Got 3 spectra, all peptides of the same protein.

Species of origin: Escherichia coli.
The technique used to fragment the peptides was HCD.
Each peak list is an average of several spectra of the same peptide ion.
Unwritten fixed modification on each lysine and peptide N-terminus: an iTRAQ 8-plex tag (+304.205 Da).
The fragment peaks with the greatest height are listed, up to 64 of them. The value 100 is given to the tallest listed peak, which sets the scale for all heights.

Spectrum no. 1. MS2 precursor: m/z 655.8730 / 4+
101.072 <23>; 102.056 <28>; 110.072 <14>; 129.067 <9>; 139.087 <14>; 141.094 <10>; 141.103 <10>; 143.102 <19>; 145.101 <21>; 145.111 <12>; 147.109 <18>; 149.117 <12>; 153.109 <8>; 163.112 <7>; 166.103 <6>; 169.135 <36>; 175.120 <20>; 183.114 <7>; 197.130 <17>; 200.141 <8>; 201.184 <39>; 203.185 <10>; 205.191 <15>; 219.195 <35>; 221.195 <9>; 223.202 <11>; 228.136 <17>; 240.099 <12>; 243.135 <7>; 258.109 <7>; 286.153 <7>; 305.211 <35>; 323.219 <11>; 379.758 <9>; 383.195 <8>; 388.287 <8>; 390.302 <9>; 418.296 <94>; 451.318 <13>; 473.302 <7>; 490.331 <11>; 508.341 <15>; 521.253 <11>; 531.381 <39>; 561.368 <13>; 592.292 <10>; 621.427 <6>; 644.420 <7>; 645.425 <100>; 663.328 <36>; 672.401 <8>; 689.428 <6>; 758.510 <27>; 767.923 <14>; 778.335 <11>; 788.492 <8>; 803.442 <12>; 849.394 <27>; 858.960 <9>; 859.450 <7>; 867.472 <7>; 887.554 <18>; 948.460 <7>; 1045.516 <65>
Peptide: LLNLEQAGKPVADAASMQR
Estimated confidence: 0.99
Annotation: 645.425 [b3] | 418.296 [b1] | 1045.516 [y10] | 531.381 [b2] | 169.135 [int(PV-CO)] | 663.328 [y6] | 305.211 [cleaved tag] | 102.056 [immonium E] | 849.394 [y8] | 758.510 [b4] | 101.072 [immonium Q] | 175.120 [y1] | 887.554 [b5] | 228.136 [int(LN)] | 197.130 [int(PV)] | 767.923 [y12 2+] | 561.368 [int(AGK)] | 803.442 [y13 2+] | 240.099 [int(EQ-H2O)] | 521.253 [y4] | 490.331 [int(GK)] | 592.292 [y5] | 390.302 [a1] | 129.067 [int(AG)] | 858.960 [y14-NH3 2+] | 200.141 [int(LN-CO)] | 383.195 [int(PVAD)] | 788.492 [b9 2+] | 286.153 [y2-NH3] | 258.109 [int(EQ)] | 859.450 [y14-NH3 2+ 13C] | 243.135 [int(LE)] | 948.460 [y9] | 867.472 [y14 2+] | 689.428 [int(QAGK)]

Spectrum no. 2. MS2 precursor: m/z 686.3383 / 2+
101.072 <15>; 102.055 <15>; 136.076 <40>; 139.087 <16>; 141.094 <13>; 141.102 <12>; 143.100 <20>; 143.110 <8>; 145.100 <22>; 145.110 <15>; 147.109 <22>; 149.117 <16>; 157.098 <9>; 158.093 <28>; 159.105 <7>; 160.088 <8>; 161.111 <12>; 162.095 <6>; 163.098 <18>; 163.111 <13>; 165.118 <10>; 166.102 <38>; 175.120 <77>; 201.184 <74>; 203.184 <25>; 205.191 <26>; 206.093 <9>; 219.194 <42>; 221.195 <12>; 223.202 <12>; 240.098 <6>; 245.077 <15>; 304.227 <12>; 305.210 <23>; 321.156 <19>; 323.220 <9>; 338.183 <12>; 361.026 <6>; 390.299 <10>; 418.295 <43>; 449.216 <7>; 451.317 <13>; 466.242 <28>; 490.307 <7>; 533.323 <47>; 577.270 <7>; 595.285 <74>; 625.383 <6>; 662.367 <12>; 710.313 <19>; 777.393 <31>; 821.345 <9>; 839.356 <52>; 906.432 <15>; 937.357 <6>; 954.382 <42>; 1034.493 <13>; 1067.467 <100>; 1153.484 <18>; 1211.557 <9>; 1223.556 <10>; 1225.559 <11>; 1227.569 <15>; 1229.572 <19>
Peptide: LDEDEQYR
Estimated confidence: 0.99
Annotation: 175.120 [y1] | 595.285 [y4] | 839.356 [y6] | 533.323 [b2] | 418.295 [b1] | 954.382 [y7] | 136.076 [immonium Y] | 777.393 [b4] | 158.093 [y1-NH3] | 466.242 [y3] | 305.210 [cleaved tag] | 321.156 [y2-NH3] | 710.313 [y5] | 102.055 [immonium E] | 906.432 [b5] | 245.077 [int(DE)] | 101.072 [immonium Q] | 1034.493 [b6] | 338.183 [y2] | 662.367 [b3] | 390.299 [a1] | 821.345 [y6-H2O] | 577.270 [y4-H2O] | 449.216 [y3-NH3] | 937.357 [y7-NH3]

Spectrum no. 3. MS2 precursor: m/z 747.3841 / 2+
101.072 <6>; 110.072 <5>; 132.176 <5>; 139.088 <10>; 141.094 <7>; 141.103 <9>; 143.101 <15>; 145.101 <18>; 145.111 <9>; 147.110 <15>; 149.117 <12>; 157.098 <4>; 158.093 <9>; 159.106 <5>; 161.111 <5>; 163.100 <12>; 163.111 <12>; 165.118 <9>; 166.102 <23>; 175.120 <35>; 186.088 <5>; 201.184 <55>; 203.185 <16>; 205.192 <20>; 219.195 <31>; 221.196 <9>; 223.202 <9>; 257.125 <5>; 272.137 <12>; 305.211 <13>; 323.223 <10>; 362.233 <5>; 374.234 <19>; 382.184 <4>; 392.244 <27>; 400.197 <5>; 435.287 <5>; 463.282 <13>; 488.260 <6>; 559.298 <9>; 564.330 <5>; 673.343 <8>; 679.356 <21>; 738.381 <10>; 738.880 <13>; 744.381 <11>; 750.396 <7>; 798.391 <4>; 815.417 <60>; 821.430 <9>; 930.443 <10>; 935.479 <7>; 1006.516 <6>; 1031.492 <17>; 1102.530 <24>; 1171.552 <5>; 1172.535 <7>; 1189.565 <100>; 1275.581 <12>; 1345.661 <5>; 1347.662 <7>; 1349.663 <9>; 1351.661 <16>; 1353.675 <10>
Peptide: SATDAANAAQNR
Estimated confidence: 0.99
Annotation: 815.417 [y8] | 175.120 [y1] | 392.244 [b1] | 1102.530 [y11] | 679.356 [b4] | 1031.492 [y10] | 305.211 [cleaved tag] | 738.880 [p-NH3 2+] | 463.282 [b2] | 272.137 [y2-NH3] | 744.381 [y7] | 930.443 [y9] | 738.381 [p-H2O 2+] | 158.093 [y1-NH3] | 821.430 [b6] | 559.298 [y5] | 673.343 [y6] | 750.396 [b5] | 935.479 [b7] | 101.072 [immonium Q] | 1006.516 [b8] | 488.260 [y4] | 257.125 [int(AAN)] | 400.197 [y3-NH3] | 435.287 [a2] | 564.330 [b3] | 798.391 [y8-NH3]

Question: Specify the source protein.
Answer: Outer membrane protein assembly factor BamC (bamC, P0A903).

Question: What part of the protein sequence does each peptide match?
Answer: LDEDEQYR (151-158), LLNLEQAGKPVADAASMQR (178-196), SATDAANAAQNR (212-223).

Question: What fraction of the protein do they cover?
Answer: In residues: 39 of 344, or 11%.